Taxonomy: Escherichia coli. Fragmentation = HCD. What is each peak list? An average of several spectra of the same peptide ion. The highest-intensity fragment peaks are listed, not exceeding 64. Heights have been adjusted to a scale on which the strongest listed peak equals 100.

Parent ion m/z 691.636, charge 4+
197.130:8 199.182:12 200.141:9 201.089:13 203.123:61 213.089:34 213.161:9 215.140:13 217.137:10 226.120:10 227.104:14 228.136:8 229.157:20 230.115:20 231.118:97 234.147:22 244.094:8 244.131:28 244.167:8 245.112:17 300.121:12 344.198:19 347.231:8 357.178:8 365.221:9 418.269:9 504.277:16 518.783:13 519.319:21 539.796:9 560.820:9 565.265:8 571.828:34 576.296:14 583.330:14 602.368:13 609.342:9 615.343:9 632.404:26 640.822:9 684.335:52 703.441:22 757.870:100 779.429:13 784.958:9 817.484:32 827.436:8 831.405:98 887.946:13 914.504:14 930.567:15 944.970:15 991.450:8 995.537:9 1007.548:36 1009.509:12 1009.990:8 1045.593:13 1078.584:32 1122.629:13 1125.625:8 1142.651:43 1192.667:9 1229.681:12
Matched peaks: a2 = 203.123, b2 = 231.118, y2 = 234.147, int SPD = 300.121, b3 = 344.198, y3 = 347.231, y4 = 418.269, y5 = 519.319, y11++ = 571.828, y12++ = 615.343, y6 = 632.404, y7 = 703.441, y8 = 817.484, y9 = 930.567, y10 = 1045.593, b10 = 1122.629, y11-NH3 = 1125.625, y11 = 1142.651, y12 = 1229.681
Hits:
1. VMIPLKPEVDIDALSPDLNALTAISK | 99%
Mods: none
Backbone bonds with an ion: 14 of 25
Source protein: Uncharacterized isomerase YddE (yddE, P37757)
Position in protein: 164-189
Taxon: Escherichia coli